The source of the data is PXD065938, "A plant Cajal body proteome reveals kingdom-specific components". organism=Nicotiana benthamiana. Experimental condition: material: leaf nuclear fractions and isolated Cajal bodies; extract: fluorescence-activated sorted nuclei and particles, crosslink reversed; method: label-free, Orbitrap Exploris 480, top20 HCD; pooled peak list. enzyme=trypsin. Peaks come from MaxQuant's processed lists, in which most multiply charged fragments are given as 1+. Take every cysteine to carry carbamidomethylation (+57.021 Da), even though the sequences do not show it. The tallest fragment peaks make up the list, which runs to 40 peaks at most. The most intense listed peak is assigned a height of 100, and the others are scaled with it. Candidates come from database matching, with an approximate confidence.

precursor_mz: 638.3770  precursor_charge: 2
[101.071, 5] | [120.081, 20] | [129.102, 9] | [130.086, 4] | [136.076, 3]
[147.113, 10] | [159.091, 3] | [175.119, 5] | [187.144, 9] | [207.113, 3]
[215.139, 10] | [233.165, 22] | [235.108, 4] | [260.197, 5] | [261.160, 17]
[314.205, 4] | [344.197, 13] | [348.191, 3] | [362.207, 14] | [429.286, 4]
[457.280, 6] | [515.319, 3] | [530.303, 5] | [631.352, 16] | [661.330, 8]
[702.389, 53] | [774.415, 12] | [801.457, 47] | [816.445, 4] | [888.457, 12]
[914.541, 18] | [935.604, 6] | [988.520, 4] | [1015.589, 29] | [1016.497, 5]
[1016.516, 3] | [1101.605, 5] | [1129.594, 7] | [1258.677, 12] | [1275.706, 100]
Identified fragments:
175.119 y_1
530.303 y_5
631.352 y_6
702.389 y_7
801.457 y_8
914.541 y_9
1015.589 y_10
261.160 b_2
362.207 b_3
344.197 b_3-H2O
457.280 b_4-H2O
233.165 a_2
187.144 internal LT-CO
215.139 internal LT
314.205 internal TLV
120.081 Imm-F
Proposed sequence: FLTLVATNVAAR - 0.99
PTMs: none
Formula: C58H98N16O16
Theoretical neutral mass: 1274.7347 Da
Backbone bonds with an ion: 7 of 11